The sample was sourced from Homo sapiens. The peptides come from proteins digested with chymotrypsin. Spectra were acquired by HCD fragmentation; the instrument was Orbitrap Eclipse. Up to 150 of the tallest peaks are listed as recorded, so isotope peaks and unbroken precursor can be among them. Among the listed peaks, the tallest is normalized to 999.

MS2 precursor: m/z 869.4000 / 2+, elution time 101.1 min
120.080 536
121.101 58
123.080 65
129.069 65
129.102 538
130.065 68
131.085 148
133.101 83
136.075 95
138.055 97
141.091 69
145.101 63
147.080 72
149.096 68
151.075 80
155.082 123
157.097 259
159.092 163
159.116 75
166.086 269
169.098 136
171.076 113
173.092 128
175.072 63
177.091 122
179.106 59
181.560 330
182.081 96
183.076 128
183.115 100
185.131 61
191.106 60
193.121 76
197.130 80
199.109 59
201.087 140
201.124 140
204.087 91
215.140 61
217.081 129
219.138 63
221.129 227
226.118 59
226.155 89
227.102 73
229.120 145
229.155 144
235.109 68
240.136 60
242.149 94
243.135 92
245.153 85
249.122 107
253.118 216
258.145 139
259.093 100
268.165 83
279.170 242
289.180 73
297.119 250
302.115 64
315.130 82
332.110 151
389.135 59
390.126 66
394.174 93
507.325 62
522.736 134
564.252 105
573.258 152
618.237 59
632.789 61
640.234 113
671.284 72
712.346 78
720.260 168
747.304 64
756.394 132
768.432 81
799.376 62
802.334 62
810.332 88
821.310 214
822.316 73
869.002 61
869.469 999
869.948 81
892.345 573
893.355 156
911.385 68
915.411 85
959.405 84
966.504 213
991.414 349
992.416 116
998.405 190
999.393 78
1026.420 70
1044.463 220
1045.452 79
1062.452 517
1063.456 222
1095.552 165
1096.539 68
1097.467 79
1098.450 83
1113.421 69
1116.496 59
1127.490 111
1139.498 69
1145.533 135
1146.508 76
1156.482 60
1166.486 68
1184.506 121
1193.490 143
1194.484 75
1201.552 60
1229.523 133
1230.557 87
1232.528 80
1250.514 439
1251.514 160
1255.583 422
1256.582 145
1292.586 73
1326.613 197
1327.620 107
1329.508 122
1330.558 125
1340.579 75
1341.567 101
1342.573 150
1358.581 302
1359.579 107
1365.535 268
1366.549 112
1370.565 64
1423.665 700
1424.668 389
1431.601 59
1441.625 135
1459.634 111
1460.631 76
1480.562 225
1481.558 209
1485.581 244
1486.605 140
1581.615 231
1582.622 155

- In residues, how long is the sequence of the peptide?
  15 residues long.

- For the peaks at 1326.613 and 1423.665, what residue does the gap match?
  The spacing comes out at 97.052. That corresponds to proline (P), residue mass 97.053.

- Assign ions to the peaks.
  y2 +FL 279.170 | y8 966.504 | y9 +E 1095.552 | y10 +C(+57.02) 1255.583 | y11 +A 1326.613 | y12 +P 1423.665 | y12++ 712.346 | b2 +EA 201.087 | b3 +N 315.130 | b11 1229.523 | b12 +E 1358.581 | b13 +T 1459.634 | b2-H2O 183.076 | b3-H2O 297.119 | b4-H2O 394.174 | b10-H2O 1098.450 | b12-H2O 1340.579 | b12-NH3 1341.567 | b12-NH3++ 671.284 | b13-H2O 1441.625 | a2 173.092 | a11 1201.552 | imm(F) 120.080 | y10 M+1 1256.582 | y11 M+1 1327.620 | b12-NH3 M+1 1342.573 | b12 M+1 1359.579 | y12 M+1 1424.668 | b13 M+1 1460.631

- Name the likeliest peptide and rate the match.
  EANPAC(+57.02)EGRMLETFL - very strong, 99%

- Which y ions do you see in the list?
  y2, y8, y9, y10, y11 and y12.

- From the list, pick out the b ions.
  b2, b3, b11, b12 and b13.